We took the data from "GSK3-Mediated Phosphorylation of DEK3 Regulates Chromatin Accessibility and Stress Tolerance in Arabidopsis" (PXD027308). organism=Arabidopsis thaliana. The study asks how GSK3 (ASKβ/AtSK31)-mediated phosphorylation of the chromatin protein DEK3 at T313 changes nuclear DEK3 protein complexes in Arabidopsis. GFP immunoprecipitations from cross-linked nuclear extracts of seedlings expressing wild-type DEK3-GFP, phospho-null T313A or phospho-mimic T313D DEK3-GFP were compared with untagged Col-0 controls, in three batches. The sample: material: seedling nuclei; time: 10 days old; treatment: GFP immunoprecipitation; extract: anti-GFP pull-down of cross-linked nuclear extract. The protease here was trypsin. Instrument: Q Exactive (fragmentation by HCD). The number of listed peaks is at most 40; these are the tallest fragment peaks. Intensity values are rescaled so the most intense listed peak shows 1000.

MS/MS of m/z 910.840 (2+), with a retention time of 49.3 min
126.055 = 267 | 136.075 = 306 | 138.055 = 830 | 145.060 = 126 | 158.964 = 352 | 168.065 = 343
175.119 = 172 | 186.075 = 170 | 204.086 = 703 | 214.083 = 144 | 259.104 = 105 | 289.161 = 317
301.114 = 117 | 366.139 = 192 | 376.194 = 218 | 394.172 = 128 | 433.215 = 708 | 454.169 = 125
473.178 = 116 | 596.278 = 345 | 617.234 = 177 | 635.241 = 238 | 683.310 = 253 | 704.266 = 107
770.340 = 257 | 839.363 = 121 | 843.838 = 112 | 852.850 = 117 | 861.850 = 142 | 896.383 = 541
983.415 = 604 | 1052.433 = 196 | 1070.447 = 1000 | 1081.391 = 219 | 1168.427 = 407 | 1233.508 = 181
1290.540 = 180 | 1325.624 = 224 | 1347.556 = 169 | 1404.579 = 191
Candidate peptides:
- GSSSGGGYSSGS[+79.9663]SSYGSGGR: 95%
Calculated mass: 1819.6646 Da | Intensity explained: 63% | Bonds covered: 10 of 19 | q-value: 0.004 | Organism: Homo sapiens | Residues whose order the peaks leave open: G1-S2, S3-Y8, S10-S12
Matched peaks: Y immonium (136.075), b2 (145.060), y1 (175.119), b3-H2O (214.083), internal SGGG (259.104), y3 (289.161), b4-H2O (301.114), y4 (376.194), y5 (433.215), y6 (596.278), b8-H2O (635.241), y7 (683.310), y8 (770.340), y9-H3PO4 (839.363), parent-H3PO4++ (861.850), y10-H3PO4 (896.383), y11-H3PO4 (983.415), y12-H3PO4 (1070.447), y11 (1081.391), y12 (1168.427), y13-H3PO4 (1233.508), y14-H3PO4 (1290.540), y15-H3PO4 (1347.556), y16-H3PO4 (1404.579)